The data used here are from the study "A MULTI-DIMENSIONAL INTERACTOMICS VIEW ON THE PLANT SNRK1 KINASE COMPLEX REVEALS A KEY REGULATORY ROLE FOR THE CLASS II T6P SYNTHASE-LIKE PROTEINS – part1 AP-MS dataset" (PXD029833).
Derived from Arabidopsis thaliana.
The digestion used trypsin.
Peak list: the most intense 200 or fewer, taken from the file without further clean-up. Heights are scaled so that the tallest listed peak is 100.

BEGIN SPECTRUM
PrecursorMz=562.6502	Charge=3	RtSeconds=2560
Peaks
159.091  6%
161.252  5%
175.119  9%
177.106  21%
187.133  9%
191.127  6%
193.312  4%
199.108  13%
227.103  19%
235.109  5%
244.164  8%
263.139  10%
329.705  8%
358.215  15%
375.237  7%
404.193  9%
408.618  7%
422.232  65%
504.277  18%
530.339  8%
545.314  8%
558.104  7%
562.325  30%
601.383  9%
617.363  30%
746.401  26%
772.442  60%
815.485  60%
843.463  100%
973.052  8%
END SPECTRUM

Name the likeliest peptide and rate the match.
RFLIAGGGAPEIELSR (0.99)

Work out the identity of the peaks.
175.119: y1
199.108: PE-CO internal
227.103: PE internal
329.705: b6²⁺
358.215: b7²⁺
375.237: y3
422.232: y7²⁺
504.277: y4
530.339: b4
601.383: b5
617.363: y5
746.401: y6
772.442: b8
843.463: y7

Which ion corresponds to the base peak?
The peak at m/z 843.463 is assigned to y7, which represents the last 7 residues (PEIELSR), charge 1+.

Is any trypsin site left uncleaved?
Yes: after R1 (1 in all).

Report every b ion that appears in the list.
b4, b5, b6, b7 and b8.